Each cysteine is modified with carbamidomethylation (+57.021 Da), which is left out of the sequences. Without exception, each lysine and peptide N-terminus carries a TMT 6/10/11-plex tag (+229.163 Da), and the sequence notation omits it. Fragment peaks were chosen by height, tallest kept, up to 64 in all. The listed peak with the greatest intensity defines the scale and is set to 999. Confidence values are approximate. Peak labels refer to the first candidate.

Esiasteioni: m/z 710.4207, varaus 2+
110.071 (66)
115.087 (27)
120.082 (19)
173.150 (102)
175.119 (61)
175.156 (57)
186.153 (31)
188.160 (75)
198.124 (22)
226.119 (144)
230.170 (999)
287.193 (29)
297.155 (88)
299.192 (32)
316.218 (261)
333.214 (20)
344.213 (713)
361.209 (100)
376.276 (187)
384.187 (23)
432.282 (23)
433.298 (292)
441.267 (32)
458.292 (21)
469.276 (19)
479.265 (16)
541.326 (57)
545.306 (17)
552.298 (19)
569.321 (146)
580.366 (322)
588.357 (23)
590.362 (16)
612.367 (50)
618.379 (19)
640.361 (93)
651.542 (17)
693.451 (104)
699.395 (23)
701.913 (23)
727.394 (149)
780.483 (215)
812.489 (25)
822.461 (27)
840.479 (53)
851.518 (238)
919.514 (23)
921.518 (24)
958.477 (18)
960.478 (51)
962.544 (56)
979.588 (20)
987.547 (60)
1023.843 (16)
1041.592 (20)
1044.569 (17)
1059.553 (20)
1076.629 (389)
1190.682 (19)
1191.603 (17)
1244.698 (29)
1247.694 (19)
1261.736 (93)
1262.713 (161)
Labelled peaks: 376.276 is y1 +K, 433.298 is y2 +G, 580.366 is y3 +F, 693.451 is y4 +L, 780.483 is y5 +S, 851.518 is y6 +A, 1076.629 is y8 +PQ, 344.213 is b1 +N, 441.267 is b2 +P, 569.321 is b3 +Q, 640.361 is b4 +A, 727.394 is b5 +S, 840.479 is b6 +L, 987.547 is b7 +F, 1044.569 is b8 +G, 962.544 is y7-NH3, 552.298 is b3-NH3, 822.461 is b6-H2O, 316.218 is a1, 541.326 is a3, 612.367 is a4, 699.395 is a5, 701.913 is p-NH3++, 198.124 is int(PQ-CO), 226.119 is int(PQ), 297.155 is int(PQA), 384.187 is int(PQAS), 120.082 is immonium F, 230.170 is cleaved tag
ID: NPQASLFGK
P(correct): 0.99
Modified residues: only the fixed ones
Molecular formula: C59[13C]8H108N14[15N]2O17
Matched intensity: 78%
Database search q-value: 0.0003
Neutral mass: 1418.827 Da
Residues whose order the peaks leave open: none

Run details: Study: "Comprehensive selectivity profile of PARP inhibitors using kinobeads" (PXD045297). In terms of species, the sample is from Homo sapiens. Sample conditions: material: lysate mix of HEK293, K-562, HepG2 cells and placenta; method: kinobeads pull-down, TMT labelled. The peptides come from proteins digested with trypsin.